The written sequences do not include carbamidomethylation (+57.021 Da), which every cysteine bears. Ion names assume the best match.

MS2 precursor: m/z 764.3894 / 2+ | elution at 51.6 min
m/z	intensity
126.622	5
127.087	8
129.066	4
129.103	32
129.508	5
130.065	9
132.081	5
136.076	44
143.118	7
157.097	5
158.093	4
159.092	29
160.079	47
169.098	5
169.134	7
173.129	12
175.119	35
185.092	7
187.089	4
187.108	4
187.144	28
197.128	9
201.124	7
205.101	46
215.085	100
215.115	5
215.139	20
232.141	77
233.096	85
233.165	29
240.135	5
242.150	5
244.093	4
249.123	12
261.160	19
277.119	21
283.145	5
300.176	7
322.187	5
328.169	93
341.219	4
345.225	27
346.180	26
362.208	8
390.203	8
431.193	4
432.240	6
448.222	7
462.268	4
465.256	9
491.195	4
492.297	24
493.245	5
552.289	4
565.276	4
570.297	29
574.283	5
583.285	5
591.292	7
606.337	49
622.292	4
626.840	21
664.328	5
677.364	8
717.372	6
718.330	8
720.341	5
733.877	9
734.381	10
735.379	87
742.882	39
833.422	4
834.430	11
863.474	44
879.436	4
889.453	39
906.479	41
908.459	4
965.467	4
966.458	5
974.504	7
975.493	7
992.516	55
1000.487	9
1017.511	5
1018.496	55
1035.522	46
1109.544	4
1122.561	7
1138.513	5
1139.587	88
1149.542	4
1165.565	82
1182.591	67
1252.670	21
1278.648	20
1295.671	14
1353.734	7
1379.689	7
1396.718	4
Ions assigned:
- 158.09: y1-NH3+
- 175.12: y1+
- 187.14: int(TI-CO)
- 197.13: int(TI-H2O)
- 205.10: a2+
- 215.09: b2-H2O+
- 215.12: y2-NH3+
- 215.14: int(TI)
- 232.14: y2+
- 233.10: b2+
- 233.17: int(IF-CO)
- 244.09: int(EN)
- 249.12: int(FE-CO)
- 261.16: int(IF)
- 277.12: int(FE)
- 328.17: b3-H2O+
- 345.23: y3+
- 346.18: b3+
- 362.21: int(TIF)
- 390.20: int(IFE)
- 448.22: int(FEK(carb))
- 465.26: a4+
- 492.30: y4+
- 493.25: b4+
- 583.29: y9-NH3++
- 606.34: y5+
- 622.29: b5+
- 717.37: y6-H2O+
- 735.38: y6+
- 889.45: y7-NH3+
- 906.48: y7+
- 1017.51: y8-H2O+
- 1018.50: y8-NH3+
- 1035.52: y8+
- 1165.57: y9-NH3+
- 1182.59: y9+
- 1278.65: y10-NH3+
- 1295.67: y10+
- 1379.69: y11-NH3+
- 1396.72: y11+
Assignment: MTIFEK(carb)ENFIGR (prob. 90%)
Elemental formula: C68H106N18O20S; Calculated monoisotopic mass: 1526.7551 Da; Intensity explained: 63%; Bond coverage: 11 of 11; Taxon: Homo sapiens; Measured neutral mass: 1526.764 Da

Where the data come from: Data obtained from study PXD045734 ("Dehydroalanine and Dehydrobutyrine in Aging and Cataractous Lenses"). The biological material was derived from Homo sapiens. Sample conditions: material: lens fiber cells; extract: urea-insoluble fraction; lens region: inner nucleus. The digesting enzyme was trypsin. Fragmentation: HCD; instrument: Q Exactive.